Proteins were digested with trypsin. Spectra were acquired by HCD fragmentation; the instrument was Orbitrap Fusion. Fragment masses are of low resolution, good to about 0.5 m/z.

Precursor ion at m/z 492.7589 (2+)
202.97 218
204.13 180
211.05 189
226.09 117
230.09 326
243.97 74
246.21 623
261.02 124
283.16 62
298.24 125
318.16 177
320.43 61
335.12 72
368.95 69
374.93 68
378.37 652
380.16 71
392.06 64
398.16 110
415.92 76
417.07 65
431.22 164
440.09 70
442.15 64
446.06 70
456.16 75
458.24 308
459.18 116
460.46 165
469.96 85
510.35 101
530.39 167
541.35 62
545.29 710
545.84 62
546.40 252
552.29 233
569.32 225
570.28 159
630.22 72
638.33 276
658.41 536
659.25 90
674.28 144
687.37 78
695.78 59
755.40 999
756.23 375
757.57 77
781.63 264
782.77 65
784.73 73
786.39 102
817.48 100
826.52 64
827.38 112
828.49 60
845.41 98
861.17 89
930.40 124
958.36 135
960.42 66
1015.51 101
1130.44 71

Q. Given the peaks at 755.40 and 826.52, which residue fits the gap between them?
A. Between the peaks lies a gap of 71.12, matching alanine (A), for which the residue mass is 71.04.

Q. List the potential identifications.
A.
1) SAAPLSPDAR - 99%

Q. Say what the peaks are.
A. 246.21 -> y2, 458.24 -> y4, 545.29 -> y5, 658.41 -> y6, 755.40 -> y7, 378.37 -> y7^2+, 826.52 -> y8, 230.09 -> b3, 459.18 -> y4 isotope, 659.25 -> y6 isotope, 756.23 -> y7 isotope

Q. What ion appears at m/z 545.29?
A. m/z 545.29 is y5: the last 5 residues (SPDAR), charge 1+.